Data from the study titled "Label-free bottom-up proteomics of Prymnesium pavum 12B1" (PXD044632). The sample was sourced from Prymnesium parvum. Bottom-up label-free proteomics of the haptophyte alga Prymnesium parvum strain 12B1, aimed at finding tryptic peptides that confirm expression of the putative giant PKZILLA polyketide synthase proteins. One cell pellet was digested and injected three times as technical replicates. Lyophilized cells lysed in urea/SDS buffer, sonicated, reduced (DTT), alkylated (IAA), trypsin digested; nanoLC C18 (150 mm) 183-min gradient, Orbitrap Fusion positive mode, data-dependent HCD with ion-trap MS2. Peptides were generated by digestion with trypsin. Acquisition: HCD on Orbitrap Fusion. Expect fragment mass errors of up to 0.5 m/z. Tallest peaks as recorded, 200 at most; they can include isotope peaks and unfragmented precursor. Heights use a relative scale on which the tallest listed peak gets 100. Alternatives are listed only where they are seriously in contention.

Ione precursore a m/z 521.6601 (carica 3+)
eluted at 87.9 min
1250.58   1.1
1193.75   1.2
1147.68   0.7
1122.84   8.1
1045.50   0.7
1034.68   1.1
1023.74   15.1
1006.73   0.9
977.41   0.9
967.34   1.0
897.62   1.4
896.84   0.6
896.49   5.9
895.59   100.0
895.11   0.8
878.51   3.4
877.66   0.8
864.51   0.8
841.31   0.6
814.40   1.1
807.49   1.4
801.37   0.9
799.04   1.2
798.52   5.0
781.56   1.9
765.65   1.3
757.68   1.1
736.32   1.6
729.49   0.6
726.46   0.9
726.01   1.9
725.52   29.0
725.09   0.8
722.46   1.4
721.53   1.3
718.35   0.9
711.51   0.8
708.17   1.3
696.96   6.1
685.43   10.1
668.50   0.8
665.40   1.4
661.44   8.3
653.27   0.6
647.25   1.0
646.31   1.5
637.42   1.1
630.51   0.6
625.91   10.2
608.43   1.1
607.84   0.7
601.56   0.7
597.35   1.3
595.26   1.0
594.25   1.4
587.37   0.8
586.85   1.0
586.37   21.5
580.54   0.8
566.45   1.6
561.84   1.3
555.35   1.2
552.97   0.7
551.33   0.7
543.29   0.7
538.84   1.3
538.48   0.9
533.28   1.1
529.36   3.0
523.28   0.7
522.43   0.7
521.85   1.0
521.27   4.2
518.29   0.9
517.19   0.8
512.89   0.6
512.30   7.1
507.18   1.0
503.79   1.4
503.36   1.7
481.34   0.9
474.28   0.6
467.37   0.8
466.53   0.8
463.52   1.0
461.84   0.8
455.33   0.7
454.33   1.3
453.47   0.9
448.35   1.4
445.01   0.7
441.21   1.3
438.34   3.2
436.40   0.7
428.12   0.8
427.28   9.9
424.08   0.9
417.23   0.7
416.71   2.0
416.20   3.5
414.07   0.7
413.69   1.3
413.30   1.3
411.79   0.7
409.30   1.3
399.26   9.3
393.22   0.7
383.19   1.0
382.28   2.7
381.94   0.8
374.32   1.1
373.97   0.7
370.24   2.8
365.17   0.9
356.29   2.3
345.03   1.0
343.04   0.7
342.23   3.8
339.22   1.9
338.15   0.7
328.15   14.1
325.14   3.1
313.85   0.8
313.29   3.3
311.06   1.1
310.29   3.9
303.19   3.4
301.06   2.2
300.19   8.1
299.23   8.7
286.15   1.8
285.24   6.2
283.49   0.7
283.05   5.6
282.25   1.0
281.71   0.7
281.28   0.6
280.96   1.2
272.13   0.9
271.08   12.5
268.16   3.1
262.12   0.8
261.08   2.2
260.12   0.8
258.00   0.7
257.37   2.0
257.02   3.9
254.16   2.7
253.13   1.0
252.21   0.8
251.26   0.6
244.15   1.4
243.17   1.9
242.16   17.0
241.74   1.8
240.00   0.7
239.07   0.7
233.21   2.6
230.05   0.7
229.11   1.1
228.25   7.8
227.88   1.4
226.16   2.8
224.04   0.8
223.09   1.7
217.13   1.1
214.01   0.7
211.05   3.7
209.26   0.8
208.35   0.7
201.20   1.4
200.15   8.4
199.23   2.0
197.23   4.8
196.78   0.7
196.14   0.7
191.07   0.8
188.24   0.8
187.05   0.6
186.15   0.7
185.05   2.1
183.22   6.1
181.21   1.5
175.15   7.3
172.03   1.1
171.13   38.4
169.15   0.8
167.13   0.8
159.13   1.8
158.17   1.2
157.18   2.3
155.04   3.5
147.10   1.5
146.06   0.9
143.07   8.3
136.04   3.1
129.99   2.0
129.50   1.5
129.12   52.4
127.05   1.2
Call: IGAAGAVKPLVGLLQR [almost certain]
Modifications: none
Elemental formula: C71H127N21O18
Calculated mass: 1561.9668 Da
Error: -5.3 ppm
Intensity explained: 47%
Bond coverage: 15 of 15
Taxon: Prymnesium parvum
Precursor neutral mass: 1561.958 Da
Marked peaks: {"895.59": "y8", "171.13": "b2", "725.52": "y15++", "586.37": "y5", "242.16": "b3", "1023.74": "y9", "625.91": "y12++", "685.43": "y6", "399.26": "y3-NH3", "143.07": "a2", "661.44": "y13++", "1122.84": "y10", "175.15": "y1", "696.96": "y14++", "896.49": "y8 iso1", "798.52": "y7", "416.20": "y3", "878.51": "b10", "303.19": "y2", "313.29": "b4", "529.36": "y4", "370.24": "b5"}